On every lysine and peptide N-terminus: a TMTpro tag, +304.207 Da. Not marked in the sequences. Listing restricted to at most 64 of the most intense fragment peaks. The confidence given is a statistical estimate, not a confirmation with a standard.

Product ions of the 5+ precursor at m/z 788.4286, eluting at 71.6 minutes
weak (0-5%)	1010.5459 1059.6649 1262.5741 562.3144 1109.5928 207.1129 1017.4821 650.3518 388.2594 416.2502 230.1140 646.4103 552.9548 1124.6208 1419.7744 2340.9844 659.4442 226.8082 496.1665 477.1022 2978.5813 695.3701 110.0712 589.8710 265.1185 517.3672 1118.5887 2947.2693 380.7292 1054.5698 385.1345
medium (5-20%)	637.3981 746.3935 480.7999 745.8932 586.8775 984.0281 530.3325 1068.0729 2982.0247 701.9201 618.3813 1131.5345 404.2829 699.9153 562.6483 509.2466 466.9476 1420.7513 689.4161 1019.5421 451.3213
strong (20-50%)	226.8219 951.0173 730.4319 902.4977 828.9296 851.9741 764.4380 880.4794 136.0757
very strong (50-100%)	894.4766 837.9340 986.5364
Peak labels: 226.8219 -> y3^3 +AKR, 388.2594 -> y4^2 +P, 480.7999 -> y6^2 +GQ, 1059.6649 -> y7 +V, 530.3325 -> y7^2, 586.8775 -> y8^2 +L, 637.3981 -> y9^2 +T, 701.9201 -> y10^2 +E, 730.4319 -> y11^2 +G, 851.9741 -> y13^2 +QD, 902.4977 -> y14^2 +T, 984.0281 -> y15^2 +Y, 1019.5421 -> y16^2 +A, 404.2829 -> b1 +V, 517.3672 -> b2 +L, 646.4103 -> b3 +E, 695.3701 -> b10^2, 745.8932 -> b11^2 +T, 837.9340 -> b13^2 +PS, 894.4766 -> b14^2 +I, 951.0173 -> b15^2 +I, 986.5364 -> b16^2 +A, 1068.0729 -> b17^2 +Y, 1118.5887 -> b18^2 +T, 1010.5459 -> y16-H2O^2, 828.9296 -> b13-H2O^2, 1109.5928 -> b18-H2O^2, 230.1140 -> int. TQ, 265.1185 -> int. YT, 136.0757 -> Y immonium, 746.3935 -> b11^2 isotope
Potential peptides:
1. VLENAEGDRTTPSIIAYTQDGETLVGQPAKR (confident, 99%)
Chemical formula: C158[13C]14H283N43[15N]4O57
Mass error: +0.6 ppm
Bonds covered: 19 of 30
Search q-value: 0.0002
Measured neutral mass: 3937.107 Da
Residues the ladder does not order: N4-T10, P12-S13, Q19-D20, G26-Q27, A29-R31

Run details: The proteins had been digested by trypsin. Mass spectrometer used: Orbitrap Fusion Lumos.